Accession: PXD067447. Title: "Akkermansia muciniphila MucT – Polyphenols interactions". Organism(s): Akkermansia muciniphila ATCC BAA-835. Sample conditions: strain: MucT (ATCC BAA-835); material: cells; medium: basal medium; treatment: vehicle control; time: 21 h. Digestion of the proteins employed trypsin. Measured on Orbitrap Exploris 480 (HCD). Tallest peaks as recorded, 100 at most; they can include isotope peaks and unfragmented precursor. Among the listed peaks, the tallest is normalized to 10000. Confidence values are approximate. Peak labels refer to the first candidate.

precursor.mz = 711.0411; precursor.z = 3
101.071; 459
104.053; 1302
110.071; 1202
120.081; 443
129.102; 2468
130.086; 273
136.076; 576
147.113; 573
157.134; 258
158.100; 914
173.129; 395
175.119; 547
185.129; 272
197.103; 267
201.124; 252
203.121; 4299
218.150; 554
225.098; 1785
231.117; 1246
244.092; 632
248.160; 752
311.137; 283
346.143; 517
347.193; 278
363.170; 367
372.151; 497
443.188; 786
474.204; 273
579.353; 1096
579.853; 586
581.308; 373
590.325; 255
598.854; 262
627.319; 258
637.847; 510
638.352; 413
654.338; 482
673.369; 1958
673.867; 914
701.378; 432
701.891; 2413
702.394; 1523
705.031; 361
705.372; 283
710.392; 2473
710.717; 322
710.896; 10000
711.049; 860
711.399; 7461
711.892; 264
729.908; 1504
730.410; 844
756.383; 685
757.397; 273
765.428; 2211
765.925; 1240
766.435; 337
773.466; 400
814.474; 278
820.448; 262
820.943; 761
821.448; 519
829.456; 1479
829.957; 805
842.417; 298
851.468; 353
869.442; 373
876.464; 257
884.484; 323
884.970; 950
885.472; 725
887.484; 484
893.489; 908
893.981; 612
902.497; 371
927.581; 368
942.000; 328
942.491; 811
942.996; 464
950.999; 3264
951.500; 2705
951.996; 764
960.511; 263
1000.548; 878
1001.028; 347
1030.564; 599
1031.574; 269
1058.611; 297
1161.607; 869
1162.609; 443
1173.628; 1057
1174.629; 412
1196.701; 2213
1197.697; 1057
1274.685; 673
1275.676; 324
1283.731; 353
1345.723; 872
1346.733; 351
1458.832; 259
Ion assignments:
mz,ion
147.113,y_1 +K
218.150,y_2 +A
347.193,y_3 +E
773.466,y_7
902.497,y_8 +E
1030.564,y_9 +Q
1161.607,y_10 +M
581.308,y_10++
1274.685,y_11 +L
637.847,y_11++
1345.723,y_12 +A
673.369,y_12++
729.908,y_13++ +I
765.428,y_14++ +A
829.456,y_15++ +Q
893.489,y_16++ +Q
950.999,y_17++ +D
231.117,b_2 +MV
346.143,b_3 +D
474.204,b_4 +Q
129.102,y_1-H2O
130.086,y_1-NH3
201.124,y_2-NH3
820.448,y_15-H2O++
820.943,y_15-NH3++
884.970,y_16-NH3++
942.000,y_17-H2O++
942.491,y_17-NH3++
203.121,a_2
705.031,precursor-H2O+++
157.134,int. AI-CO
185.129,int. AI
244.092,int. DQ
372.151,int. DQQ
443.188,int. DQQA
101.071,imm(Q)
104.053,imm(M)
638.352,y_11++ isotope
673.867,y_12++ isotope
705.372,precursor-H2O+++ isotope
730.410,y_13++ isotope
765.925,y_14++ isotope
821.448,y_15-NH3++ isotope
829.957,y_15++ isotope
885.472,y_16-NH3++ isotope
942.996,y_17-NH3++ isotope
951.500,y_17++ isotope
951.996,y_17++ 2nd isotope
1031.574,y_9 isotope
1162.609,y_10 isotope
1346.733,y_12 isotope
Putative peptide: MVDQQAIALMQEARAKEAK
ID confidence: very high
PTMs: none; Molecular formula: C89H155N27O29S2; Theoretical neutral mass: 2130.0925 Da; Share of listed intensity explained: 48%; Bond coverage: 14 of 18; Observed mass: 2130.101 Da; Order taken from the database: M1-V2, A13-K16